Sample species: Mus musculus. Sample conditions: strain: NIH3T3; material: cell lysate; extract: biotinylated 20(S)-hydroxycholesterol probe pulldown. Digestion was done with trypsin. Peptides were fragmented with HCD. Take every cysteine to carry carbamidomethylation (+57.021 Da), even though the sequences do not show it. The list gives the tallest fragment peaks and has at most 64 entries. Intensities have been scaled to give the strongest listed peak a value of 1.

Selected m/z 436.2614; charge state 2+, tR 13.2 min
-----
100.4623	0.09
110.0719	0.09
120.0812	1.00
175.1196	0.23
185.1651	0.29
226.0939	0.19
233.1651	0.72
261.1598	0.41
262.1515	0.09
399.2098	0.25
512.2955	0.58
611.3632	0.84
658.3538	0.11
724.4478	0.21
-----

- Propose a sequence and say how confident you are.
  FLVIHSR
Probability: 99%

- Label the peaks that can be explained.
  110.0719 -> imm H, 120.0812 -> imm F, 175.1196 -> y1, 233.1651 -> a2, 261.1598 -> b2, 262.1515 -> y2, 399.2098 -> y3, 512.2955 -> y4, 611.3632 -> y5, 724.4478 -> y6

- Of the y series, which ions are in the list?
  y1, y2, y3, y4, y5 and y6.

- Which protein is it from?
  Cystinosin (Ctns, P57757), residues 115 to 121.

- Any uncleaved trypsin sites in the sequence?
  None.

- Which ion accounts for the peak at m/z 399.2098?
  The signal at m/z 399.2098 corresponds to y3, namely the last 3 residues (HSR), charge 1+.